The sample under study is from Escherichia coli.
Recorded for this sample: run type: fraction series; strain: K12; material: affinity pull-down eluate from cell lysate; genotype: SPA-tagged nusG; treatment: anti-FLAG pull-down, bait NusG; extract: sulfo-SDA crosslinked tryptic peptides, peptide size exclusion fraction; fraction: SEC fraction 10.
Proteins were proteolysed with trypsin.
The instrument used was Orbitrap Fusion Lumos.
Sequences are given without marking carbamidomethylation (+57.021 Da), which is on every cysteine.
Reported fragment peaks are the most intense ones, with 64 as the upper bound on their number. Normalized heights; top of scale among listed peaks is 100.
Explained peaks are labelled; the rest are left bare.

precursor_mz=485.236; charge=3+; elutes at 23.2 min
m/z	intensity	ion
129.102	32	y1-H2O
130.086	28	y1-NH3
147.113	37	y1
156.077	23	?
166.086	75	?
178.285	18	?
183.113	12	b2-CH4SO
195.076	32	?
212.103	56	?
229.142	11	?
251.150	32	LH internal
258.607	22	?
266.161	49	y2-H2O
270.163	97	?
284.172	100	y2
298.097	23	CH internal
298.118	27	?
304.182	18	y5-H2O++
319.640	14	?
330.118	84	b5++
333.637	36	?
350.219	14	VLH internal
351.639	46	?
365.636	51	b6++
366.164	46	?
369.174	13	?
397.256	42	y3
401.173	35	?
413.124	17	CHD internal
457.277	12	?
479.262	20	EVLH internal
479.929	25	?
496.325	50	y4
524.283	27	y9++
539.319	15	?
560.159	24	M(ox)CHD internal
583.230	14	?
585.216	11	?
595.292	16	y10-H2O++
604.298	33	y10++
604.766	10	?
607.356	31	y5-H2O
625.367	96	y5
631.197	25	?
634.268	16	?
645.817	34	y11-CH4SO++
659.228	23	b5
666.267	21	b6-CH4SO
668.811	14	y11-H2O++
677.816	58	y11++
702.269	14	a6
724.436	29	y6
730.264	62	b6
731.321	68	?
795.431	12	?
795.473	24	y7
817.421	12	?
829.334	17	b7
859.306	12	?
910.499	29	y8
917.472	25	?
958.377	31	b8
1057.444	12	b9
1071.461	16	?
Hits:
- VM(ox)CHDAVEVLHK, 99%
Elemental formula: C61H100N18O19S2
Calculated mass: 1452.6854 Da
Matched intensity: 59%
Cleavages seen: 11 of 11
From protein: tRNA (guanine-N(7)-)-methyltransferase (trmB, P0A8I6)
Protein positions: 117-128
Taxon: Escherichia coli
Residues whose order the peaks leave open: none